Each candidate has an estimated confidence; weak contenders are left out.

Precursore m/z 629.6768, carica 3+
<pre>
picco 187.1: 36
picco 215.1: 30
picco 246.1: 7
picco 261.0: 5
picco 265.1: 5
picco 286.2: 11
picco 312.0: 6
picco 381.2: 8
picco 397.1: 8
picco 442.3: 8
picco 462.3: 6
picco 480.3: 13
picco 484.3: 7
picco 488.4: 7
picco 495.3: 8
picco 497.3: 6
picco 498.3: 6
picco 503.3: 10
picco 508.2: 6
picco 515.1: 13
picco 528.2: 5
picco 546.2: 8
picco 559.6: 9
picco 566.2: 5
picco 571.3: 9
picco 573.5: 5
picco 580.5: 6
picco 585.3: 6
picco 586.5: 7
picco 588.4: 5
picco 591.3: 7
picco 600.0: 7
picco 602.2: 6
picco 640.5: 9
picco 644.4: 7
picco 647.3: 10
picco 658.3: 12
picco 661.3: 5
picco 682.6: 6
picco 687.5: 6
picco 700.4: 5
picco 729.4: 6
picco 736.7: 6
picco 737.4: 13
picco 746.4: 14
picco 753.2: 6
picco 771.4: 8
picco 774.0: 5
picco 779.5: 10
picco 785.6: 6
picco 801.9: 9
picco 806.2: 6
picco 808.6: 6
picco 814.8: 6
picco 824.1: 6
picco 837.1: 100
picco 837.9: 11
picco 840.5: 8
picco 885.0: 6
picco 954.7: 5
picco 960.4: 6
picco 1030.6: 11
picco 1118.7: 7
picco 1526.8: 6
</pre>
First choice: TLAELQAMYLLHQEVK (0.99)
Calculated monoisotopic mass: 1885.9972 Da | Backbone bonds with an ion: 7 of 15 | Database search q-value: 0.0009 | Order taken from the database: T1-L2, E4-L5, Q6-M8, Y9-L11, Q13-E14, V15-K16
Peak assignments: a2 187.1, b2 215.1, y2 246.1, b3 286.2, b4-H2O 397.1, y4 503.3, y8²⁺ 515.1, b5 528.2, y5 640.5, y13²⁺ 801.9, y14²⁺ 837.1, b8-H2O 840.5

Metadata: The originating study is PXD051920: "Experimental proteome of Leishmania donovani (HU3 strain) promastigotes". Material from Leishmania donovani was analysed. Sample details: strain: HU3; material: promastigote cells; time: mid-logarithmic growth phase; medium: RPMI with 10% fetal bovine serum and hemin. Protein digestion was performed with trypsin. Spectra were acquired on LTQ Orbitrap Velos. Fragments were measured at unit resolution, so match them within 0.5 m/z.